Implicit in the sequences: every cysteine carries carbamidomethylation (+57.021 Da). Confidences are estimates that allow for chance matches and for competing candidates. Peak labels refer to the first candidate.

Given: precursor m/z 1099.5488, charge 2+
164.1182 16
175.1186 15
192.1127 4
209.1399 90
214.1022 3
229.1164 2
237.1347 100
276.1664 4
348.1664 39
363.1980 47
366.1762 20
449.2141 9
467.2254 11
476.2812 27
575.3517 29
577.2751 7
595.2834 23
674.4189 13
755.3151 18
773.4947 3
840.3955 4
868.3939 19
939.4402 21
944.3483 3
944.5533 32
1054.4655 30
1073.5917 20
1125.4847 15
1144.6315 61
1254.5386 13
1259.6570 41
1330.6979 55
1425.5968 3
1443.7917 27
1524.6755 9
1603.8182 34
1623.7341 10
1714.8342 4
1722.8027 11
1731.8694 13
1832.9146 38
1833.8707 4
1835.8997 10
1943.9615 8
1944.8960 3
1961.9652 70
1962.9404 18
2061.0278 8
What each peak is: y1 = 175.1186 | a2 = 209.1399 | VE internal = 229.1164 | b2 = 237.1347 | y2 = 276.1664 | b3-H2O = 348.1664 | y3 = 363.1980 | b3 = 366.1762 | b4-H2O = 449.2141 | b4 = 467.2254 | y4 = 476.2812 | y5 = 575.3517 | b5-H2O = 577.2751 | b5 = 595.2834 | y6 = 674.4189 | b6 = 755.3151 | y7 = 773.4947 | b7 = 868.3939 | b8 = 939.4402 | y9 = 944.5533 | b9 = 1054.4655 | y10 = 1073.5917 | b10 = 1125.4847 | y11 = 1144.6315 | b11 = 1254.5386 | y12 = 1259.6570 | y13 = 1330.6979 | b13 = 1425.5968 | y14 = 1443.7917 | b14 = 1524.6755 | y15 = 1603.8182 | b15 = 1623.7341 | y16-NH3 = 1714.8342 | b16 = 1722.8027 | y16 = 1731.8694 | y17 = 1832.9146 | b17 = 1835.8997 | y18-H2O = 1943.9615 | y18 = 1961.9652 | y19 = 2061.0278
Best match: HVETQCLADAEGNVVVISTR - 0.99
Chemical formula: C91H152N28O33S
Monoisotopic mass: 2197.0797 Da
Precursor error: +1.5 ppm
Matched intensity: 95%
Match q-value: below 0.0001
Protein match: ATP-grasp domain-containing protein (F6W70_15260, A0A4Y4B6G9)
Neutral mass: 2197.083 Da
Residues whose order the peaks leave open: G12-N13

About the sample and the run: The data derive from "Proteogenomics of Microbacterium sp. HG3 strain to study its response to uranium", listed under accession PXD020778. The specimen is from Microbacterium sp. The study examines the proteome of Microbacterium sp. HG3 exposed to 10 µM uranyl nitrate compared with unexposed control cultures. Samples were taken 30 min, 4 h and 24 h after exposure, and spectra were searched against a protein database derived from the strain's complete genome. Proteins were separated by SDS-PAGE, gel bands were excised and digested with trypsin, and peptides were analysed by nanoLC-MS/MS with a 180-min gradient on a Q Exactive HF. Conditions of this sample: strain: HG3. Proteins were digested with trypsin. Recorded on Q Exactive HF.